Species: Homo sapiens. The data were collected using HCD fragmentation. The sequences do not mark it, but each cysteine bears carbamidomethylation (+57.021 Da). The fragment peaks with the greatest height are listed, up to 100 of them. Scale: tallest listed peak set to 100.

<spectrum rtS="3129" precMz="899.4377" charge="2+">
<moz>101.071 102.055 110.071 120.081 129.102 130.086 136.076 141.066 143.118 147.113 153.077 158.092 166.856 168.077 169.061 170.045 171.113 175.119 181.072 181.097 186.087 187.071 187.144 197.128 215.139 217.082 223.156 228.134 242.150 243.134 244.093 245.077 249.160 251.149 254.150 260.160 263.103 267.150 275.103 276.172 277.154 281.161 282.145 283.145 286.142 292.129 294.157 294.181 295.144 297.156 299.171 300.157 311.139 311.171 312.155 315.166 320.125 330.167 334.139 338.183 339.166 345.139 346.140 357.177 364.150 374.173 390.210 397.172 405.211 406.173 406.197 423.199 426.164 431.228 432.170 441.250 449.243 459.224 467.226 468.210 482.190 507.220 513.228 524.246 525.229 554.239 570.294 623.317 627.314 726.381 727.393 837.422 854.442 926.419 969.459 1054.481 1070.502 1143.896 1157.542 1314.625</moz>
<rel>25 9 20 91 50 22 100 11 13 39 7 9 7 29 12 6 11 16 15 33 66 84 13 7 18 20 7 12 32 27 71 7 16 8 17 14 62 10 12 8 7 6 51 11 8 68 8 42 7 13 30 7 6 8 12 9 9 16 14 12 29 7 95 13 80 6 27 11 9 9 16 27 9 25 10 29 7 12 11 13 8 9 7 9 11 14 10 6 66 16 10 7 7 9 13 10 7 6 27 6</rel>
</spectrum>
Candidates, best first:
1) QGLGEGVSTDQVGEFFK, probability 99%
Molecular formula: C79H120N20O28
Share of listed intensity explained: 44%
Backbone bonds with an ion: 11 of 16
Species: Homo sapiens
Precursor neutral mass: 1796.861 Da
Annotated peaks: 101.071 [a1], 102.055 [Imm-E], 120.081 [Imm-F], 129.102 [y1-H2O], 130.086 [y1-NH3], 147.113 [y1], 158.092 [a2], 168.077 [b2-H2O], 169.061 [b2-NH3], 186.087 [b2], 228.134 [internal GLG], 244.093 [internal GEG], 276.172 [y2-H2O], 277.154 [y2-NH3], 281.161 [b3-H2O], 282.145 [b3-NH3], 286.142 [internal EGV], 294.181 [y2], 299.171 [b3], 300.157 [internal LGE], 334.139 [internal GEF], 338.183 [b4-H2O], 339.166 [b4-NH3], 345.139 [internal TDQ], 357.177 [internal GLGE], 432.170 [internal STDQ], 441.250 [y3], 467.226 [b5-H2O], 468.210 [b5-NH3], 524.246 [b6-H2O], 525.229 [b6-NH3], 570.294 [y4], 623.317 [b7-H2O], 627.314 [y5], 726.381 [y6], 837.422 [y7-NH3], 854.442 [y7], 926.419 [b10-H2O], 969.459 [y8], 1054.481 [b11-H2O], 1157.542 [y10]